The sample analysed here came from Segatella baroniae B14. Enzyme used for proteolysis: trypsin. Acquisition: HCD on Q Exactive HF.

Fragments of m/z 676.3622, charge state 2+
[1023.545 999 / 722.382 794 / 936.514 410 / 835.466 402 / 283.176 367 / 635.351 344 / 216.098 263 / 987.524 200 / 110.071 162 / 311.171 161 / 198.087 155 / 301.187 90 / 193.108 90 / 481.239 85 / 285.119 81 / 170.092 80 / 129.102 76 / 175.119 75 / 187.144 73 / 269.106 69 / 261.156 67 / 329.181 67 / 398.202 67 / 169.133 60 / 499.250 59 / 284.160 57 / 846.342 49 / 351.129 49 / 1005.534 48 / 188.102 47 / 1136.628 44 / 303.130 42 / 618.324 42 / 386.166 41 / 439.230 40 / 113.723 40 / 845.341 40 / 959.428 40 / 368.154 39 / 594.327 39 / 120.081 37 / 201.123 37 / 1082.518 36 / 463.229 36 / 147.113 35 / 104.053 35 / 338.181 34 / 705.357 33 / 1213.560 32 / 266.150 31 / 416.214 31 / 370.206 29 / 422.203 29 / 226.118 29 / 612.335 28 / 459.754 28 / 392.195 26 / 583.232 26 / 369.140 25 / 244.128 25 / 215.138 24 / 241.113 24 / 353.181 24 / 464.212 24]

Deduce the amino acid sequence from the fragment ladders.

The uncharged mass of the precursor at m/z 676.3622 (2+) is 1350.710 Da.

y series from the C-terminal end, starting value H2O + H+ (19.018):
y1 175.119: +156.101 = R
y2 338.181: +163.062 = Y
y3 439.230: +101.049 = T
y5 635.351: +196.121 = a mass that would fit P + V
y6 722.382: +87.031 = S
y7 835.466: +113.084 = L/I
y8 936.514: +101.048 = T
y9 1023.545: +87.031 = S
y10 1136.628: +113.083 = L/I
Subtracting the last y ion from MH+: 215.09 = a mass that would fit N + T, or Q + S

Here is the b series, read from the N-terminus and starting from a proton (1.007):
b 216.098: +215.091 = a mass that would fit N + T, or Q + S
b 329.181: +113.083 = L/I
b 416.214: +87.033 = S

Result: (215.091 Da)LSTLS(196.121 Da)TYR, incomplete where a mass is shown. I and L are not distinguished.

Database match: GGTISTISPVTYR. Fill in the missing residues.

215.091: GGT, 215.091 by calculation
196.121: PV, 196.121 by calculation
Peptide mass: 1350.714 Da (calculated).

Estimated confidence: very high
Assignments: 175.119 (y1+ +R); 338.181 (y2+ +Y); 439.230 (y3+ +T); 635.351 (y5+ +PV); 722.382 (y6+ +S); 835.466 (y7+ +I); 936.514 (y8+ +T); 1023.545 (y9+ +S); 1136.628 (y10+ +I); 216.098 (b3+ +GGT); 329.181 (b4+ +I); 416.214 (b5+ +S); 422.203 (y3-NH3+); 618.324 (y5-NH3+); 705.357 (y6-NH3+); 353.181 (y6-NH3++); 459.754 (y8-H2O++); 1005.534 (y9-H2O+); 198.087 (b3-H2O+); 311.171 (b4-H2O+); 398.202 (b5-H2O+); 499.250 (b6-H2O+); 612.335 (b7-H2O+); 188.102 (a3+); 301.187 (a4+); 187.144 (int(TI-CO)); 201.123 (int(IS)); 215.138 (int(TI)); 266.150 (int(SPV-H2O)); 284.160 (int(SPV))